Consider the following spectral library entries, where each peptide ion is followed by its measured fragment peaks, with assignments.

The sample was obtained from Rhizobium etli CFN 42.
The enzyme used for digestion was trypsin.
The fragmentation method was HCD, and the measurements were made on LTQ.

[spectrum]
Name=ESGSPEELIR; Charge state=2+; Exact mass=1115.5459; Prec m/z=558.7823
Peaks
mass:117.0666, int:11, ann:internal SG-CO;
mass:129.1110, int:16;
mass:145.0615, int:5, ann:internal SG;
mass:171.0772, int:6;
mass:175.1199, int:15, ann:y1;
mass:178.2607, int:12;
mass:178.2705, int:4;
mass:181.0618, int:6;
mass:183.1500, int:3;
mass:189.0879, int:6, ann:a2;
mass:199.0724, int:9, ann:b2-H2O;
mass:203.1221, int:3;
mass:210.0886, int:3;
mass:217.0831, int:6, ann:b2;
mass:227.1036, int:6, ann:internal PE;
mass:228.1352, int:4;
mass:231.1175, int:4;
mass:256.0938, int:3, ann:b3-H2O;
mass:272.1729, int:3;
mass:285.1653, int:8;
mass:288.2045, int:7, ann:y2;
mass:297.1209, int:6;
mass:315.1315, int:11;
mass:325.1161, int:8;
mass:328.1866, int:3;
mass:329.1949, int:5;
mass:343.1263, int:11, ann:b4-H2O;
mass:345.2263, int:3;
mass:356.1470, int:4, ann:internal PEE;
mass:369.7125, int:4, ann:y6-H2O^2;
mass:378.7180, int:52, ann:y6^2;
mass:401.2892, int:8, ann:y3;
mass:407.2386, int:4;
mass:441.7395, int:4, ann:y8-H2O^2;
mass:444.2218, int:4;
mass:469.2325, int:3, ann:internal PEEL;
mass:494.2789, int:3;
mass:513.3168, int:4;
mass:515.3281, int:3;
mass:530.3323, int:15, ann:y4;
mass:540.7733, int:3;
mass:549.3444, int:36;
mass:613.3893, int:3;
mass:617.3477, int:5;
mass:644.3774, int:3;
mass:659.3761, int:12, ann:y5;
mass:664.3312, int:3;
mass:713.4340, int:4;
mass:714.4358, int:11;
mass:716.4249, int:3;
mass:756.4283, int:100, ann:y6;
mass:777.4131, int:5;
mass:790.4316, int:6;
mass:791.3690, int:3;
mass:813.4782, int:6;
mass:814.5106, int:12;
mass:817.5018, int:3;
mass:819.4027, int:3;
mass:843.4608, int:6, ann:y7;
mass:861.4690, int:4;
mass:900.4825, int:23, ann:y8;
mass:916.5259, int:3;
mass:946.5471, int:3;
mass:987.5145, int:5, ann:y9
Confidence: almost certain